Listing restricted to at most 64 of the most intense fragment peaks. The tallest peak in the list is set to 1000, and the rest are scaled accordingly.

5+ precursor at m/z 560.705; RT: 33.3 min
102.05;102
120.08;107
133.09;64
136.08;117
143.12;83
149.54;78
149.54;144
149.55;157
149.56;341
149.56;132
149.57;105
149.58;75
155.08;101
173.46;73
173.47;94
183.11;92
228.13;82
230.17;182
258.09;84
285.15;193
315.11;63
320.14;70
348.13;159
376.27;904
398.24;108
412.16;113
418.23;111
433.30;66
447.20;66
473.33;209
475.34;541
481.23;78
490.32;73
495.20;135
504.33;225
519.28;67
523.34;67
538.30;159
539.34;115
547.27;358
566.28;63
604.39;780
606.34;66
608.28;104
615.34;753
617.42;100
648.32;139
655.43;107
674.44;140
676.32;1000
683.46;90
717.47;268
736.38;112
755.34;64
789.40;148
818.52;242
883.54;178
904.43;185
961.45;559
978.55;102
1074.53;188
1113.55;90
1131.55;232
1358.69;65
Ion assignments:
- 676.32: b4
- 376.27: y1
- 604.39: y3
- 615.34: y9²⁺
- 961.45: b7
- 475.34: y2
- 547.27: b3
- 717.47: y4
- 818.52: y5
- 1131.55: b9
- 285.15: int GLN
- 1074.53: b8
- 904.43: b6
- 230.17: intact tag
- 538.30: y7²⁺
- 789.40: b5
- 648.32: a4
- 412.16: int PGPC(+57.02)
- 418.23: b2
- 398.24: int IGLN
- 102.05: imm E
- 978.55: y6
- 155.08: int PG
- 1113.55: b9-H2O
- 258.09: int PC(+57.02)
- 228.13: int LN
- 519.28: a3
- 606.34: y9-H2O²⁺
- 1358.69: b11
- 315.11: int GPC(+57.02)
Suggested sequence: (+229.16)-GMEELDGIGLNIVPGPC(+57.02)TIEVK(+229.16)
P(correct): 99%
Mods: a TMT 6/10/11-plex tag on the N-terminus, carbamidomethylation on C17 and a TMT 6/10/11-plex tag on K22; Share of listed intensity explained: 67%; Bond coverage: 17 of 21; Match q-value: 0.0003; Protein's organism: Chaetomium thermophilum; Order not fixed by the main ion series: G1-M2, L10-N11, I12-V13, P14-G15

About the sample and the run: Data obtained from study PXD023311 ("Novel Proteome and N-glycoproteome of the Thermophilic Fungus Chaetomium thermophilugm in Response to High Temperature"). The sample is from Thermochaetoides thermophila. Experimental condition: strain: CGMCC 3.17990; material: mycelium; medium: CCM medium; time: 3 days growth; temperature: 30, 50 and 55 °C mixed in one TMT set; fraction: 1. Cleavage enzyme: trypsin. Recorded with HCD fragmentation (instrument: Q Exactive Plus).